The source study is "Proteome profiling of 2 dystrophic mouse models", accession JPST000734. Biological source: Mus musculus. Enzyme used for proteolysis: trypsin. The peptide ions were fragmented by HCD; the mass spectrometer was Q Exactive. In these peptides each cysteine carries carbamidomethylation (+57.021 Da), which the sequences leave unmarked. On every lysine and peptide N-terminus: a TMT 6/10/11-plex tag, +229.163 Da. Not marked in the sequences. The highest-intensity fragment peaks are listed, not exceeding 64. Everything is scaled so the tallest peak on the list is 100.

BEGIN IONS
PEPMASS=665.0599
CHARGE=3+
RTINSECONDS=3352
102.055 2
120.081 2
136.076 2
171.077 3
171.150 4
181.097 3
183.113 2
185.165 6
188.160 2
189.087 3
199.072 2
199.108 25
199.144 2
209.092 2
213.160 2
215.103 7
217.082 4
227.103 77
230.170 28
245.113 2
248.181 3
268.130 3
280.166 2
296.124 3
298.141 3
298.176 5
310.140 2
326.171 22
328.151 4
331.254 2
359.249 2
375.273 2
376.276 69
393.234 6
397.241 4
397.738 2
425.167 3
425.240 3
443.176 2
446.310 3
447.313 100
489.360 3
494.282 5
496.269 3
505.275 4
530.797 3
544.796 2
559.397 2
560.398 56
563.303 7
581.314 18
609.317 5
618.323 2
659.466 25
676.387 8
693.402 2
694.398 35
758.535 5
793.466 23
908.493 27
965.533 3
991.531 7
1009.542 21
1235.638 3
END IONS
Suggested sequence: YTSIVDTPEVVLAK
Chance of being right: 99%
Elemental formula: C86[13C]8H155N17[15N]2O27; Calculated monoisotopic mass: 1992.1549 Da; Precursor mass error: +1.5 ppm; Intensity explained: 90%; Bond coverage: 12 of 13; Organism: Mus musculus; Observed mass: 1992.158 Da
Marked peaks:
y1 376.28
y2 447.31
y3 560.40
y4 659.47
y5 758.54
b1 393.23
b2 494.28
b3 581.31
b4 694.40
b5 793.47
b6 908.49
b7 1009.54
b9 1235.64
y1-NH3 359.25
b3-H2O 563.30
b4-H2O 676.39
b7-H2O 991.53
int(TS-H2O) 171.08
int(VV-CO) 171.15
int(TP-H2O) 181.10
int(IV-CO) 185.17
int(TS) 189.09
int(DT-H2O) 199.07
int(TP) 199.11
int(VV) 199.14
int(PE-H2O) 209.09
int(IV) 213.16
int(VD) 215.10
int(DT) 217.08
int(PE) 227.10
int(TPE-H2O) 310.14
int(PEV) 326.17
int(TPE) 328.15
int(PEVV) 425.24
int(DTPE) 443.18
imm(E) 102.06
imm(Y) 136.08
cleaved tag 230.17